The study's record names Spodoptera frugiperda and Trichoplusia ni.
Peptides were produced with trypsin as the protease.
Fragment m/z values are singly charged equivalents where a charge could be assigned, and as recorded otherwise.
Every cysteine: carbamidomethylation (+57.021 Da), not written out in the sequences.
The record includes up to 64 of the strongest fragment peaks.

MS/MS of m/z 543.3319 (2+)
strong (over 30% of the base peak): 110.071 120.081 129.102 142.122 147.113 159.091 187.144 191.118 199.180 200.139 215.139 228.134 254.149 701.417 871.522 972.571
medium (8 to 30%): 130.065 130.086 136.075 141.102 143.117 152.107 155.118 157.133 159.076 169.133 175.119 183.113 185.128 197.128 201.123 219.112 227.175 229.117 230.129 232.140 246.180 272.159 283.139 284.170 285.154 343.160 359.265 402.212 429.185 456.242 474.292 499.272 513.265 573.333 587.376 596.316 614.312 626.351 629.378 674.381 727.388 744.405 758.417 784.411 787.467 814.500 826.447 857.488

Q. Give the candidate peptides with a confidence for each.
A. ITGLNLDLVK
Est. probability: 0.99

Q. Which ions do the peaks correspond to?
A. 147.113 = y1 +K, 246.180 = y2 +V, 359.265 = y3 +L, 474.292 = y4 +D, 587.376 = y5 +L, 701.417 = y6 +N, 814.500 = y7 +L, 871.522 = y8 +G, 972.571 = y9 +T, 215.139 = b2 +IT, 272.159 = b3 +G, 129.102 = y1-H2O, 130.086 = y1-NH3, 197.128 = b2-H2O, 254.149 = b3-H2O, 187.144 = a2, 285.154 = int(GLN), 343.160 = int(NLD), 456.242 = int(LNLD)

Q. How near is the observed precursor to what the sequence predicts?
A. The calculated m/z is 543.3319, so the error is 0.0 ppm.